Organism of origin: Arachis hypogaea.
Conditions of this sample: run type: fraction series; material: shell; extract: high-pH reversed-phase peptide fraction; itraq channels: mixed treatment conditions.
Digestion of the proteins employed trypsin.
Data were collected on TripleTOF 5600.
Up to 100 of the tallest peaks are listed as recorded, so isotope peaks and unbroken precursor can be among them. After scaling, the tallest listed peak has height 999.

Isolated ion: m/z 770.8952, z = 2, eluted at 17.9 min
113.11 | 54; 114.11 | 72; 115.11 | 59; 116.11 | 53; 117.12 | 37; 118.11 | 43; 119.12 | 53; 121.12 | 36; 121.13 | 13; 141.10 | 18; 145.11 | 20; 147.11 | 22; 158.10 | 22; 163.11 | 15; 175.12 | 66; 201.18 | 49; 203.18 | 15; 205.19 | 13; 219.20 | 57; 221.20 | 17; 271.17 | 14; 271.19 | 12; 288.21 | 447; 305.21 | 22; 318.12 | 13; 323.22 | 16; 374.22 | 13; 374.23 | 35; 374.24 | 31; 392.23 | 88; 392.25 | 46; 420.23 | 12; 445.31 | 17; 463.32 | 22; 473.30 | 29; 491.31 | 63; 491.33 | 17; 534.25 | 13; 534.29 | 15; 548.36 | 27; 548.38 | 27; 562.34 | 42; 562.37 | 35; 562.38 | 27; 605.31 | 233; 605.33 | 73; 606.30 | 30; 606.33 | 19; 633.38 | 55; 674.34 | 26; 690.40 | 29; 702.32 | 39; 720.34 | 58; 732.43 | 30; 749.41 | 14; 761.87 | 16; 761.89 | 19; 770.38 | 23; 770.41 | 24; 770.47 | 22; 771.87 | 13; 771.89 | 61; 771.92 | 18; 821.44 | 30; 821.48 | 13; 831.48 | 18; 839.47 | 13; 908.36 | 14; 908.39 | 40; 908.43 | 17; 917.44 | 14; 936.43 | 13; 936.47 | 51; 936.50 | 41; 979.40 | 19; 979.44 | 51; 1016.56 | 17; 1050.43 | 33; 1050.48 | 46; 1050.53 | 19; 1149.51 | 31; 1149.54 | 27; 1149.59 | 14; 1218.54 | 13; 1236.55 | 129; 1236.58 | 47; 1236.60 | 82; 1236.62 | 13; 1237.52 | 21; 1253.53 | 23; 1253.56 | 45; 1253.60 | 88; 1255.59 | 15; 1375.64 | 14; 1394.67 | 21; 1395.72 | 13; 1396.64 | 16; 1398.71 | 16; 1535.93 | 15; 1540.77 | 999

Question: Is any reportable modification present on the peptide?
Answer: Yes. Mods: an iTRAQ 8-plex tag on the N-terminus and deamidation on N7.

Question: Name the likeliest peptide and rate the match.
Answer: (+304.21)-SVAAGMN(+0.98)AMDLR
Certainty: high, 99%

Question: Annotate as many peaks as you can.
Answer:
- 113.11: reporter ion
- 114.11: reporter ion
- 115.11: reporter ion
- 116.11: reporter ion
- 117.12: reporter ion
- 118.11: reporter ion
- 119.12: reporter ion
- 158.10: y1-NH3
- 175.12: y1
- 271.17: y2-NH3
- 288.21: y2
- 305.21: tag ion
- 463.32: a2
- 473.30: b2-H2O
- 491.31: b2
- 562.34: b3
- 605.31: y5
- 633.38: b4
- 690.40: b5
- 702.32: y6-H2O
- 720.34: y6
- 761.89: p-H2O²⁺
- 821.44: b6
- 908.39: y8
- 936.47: b7
- 979.44: y9
- 1050.48: y10
- 1149.54: y11
- 1236.55: b10-NH3
- 1253.60: b10
- 1540.77: p